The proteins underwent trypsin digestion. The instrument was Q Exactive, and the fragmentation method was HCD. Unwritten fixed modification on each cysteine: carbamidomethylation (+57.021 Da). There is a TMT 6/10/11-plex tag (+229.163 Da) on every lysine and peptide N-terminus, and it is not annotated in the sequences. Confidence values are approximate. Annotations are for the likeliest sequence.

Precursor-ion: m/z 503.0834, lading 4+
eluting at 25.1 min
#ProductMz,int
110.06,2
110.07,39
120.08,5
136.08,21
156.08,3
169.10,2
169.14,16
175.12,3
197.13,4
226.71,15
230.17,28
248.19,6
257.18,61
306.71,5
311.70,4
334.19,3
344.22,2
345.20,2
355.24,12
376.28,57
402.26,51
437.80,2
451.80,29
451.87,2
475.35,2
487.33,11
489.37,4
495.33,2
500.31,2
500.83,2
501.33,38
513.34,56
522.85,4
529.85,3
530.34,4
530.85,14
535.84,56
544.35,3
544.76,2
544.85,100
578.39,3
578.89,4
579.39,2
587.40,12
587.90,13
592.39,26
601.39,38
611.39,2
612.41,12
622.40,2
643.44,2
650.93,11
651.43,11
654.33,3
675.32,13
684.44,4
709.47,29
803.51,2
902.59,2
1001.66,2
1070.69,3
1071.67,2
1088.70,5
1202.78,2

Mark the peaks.
376.28 is y1+ +K | 513.34 is y2+ +H | 257.18 is y2++ | 612.41 is y3+ +V | 306.71 is y3++ | 709.47 is y4+ +P | 355.24 is y4++ | 803.51 is b3+ +KTD | 402.26 is b3++ | 902.59 is b4+ +V | 451.80 is b4++ | 1001.66 is b5+ +V | 501.33 is b5++ | 544.85 is b6++ +S | 601.39 is b7++ +L | 650.93 is b8++ +V | 495.33 is y2-H2O+ | 1070.69 is b6-H2O+ | 1071.67 is b6-NH3+ | 535.84 is b6-H2O++ | 592.39 is b7-H2O++ | 169.14 is internal-VP-CO | 197.13 is internal-VP | 334.19 is internal-PVH | 110.07 is H immonium | 230.17 is tag ion | 651.43 is b8++ isotope

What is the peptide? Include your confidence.
#1 KTDVVSLVPVHK - 99%